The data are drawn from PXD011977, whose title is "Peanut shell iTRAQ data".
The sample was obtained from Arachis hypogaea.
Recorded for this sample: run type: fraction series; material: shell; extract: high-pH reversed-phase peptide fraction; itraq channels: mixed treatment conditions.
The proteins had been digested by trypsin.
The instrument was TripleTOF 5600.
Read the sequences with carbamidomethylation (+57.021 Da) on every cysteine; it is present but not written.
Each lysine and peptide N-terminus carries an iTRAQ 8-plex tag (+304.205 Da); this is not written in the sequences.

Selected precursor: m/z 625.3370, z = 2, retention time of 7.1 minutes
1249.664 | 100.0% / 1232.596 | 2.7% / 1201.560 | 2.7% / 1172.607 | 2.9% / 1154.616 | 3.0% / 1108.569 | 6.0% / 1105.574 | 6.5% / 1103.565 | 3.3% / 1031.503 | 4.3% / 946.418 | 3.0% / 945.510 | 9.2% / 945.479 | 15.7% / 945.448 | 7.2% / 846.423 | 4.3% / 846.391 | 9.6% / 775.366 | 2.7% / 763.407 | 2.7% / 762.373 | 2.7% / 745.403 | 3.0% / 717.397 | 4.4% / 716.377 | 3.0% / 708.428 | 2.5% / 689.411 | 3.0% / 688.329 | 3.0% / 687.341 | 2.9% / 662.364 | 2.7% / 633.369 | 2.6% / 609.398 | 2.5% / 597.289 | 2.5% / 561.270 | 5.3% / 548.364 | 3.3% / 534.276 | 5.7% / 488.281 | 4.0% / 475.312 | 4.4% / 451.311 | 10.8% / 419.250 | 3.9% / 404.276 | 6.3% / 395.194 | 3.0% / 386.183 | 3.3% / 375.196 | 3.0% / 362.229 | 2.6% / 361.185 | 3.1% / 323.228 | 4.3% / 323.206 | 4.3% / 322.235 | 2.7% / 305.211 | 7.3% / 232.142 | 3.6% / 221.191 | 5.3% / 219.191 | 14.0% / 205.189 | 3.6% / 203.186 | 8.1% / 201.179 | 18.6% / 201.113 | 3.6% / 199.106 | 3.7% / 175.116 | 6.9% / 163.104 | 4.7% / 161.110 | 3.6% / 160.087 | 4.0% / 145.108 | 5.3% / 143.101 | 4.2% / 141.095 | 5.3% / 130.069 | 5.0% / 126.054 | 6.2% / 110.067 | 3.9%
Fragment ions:
p	1249.664
y8	846.391
cleaved tag	305.211
y1	175.116
b1	404.276
y5	561.270
b2	475.312
y2	232.142
y3	361.185
b4	689.411
y7	775.366
Leading candidate: VAVDAEEGR, probability 90%
Modified residues: only the fixed ones; Theoretical neutral mass: 1248.6617 Da; Bond coverage: 6 of 8; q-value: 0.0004; Precursor neutral mass: 1248.659 Da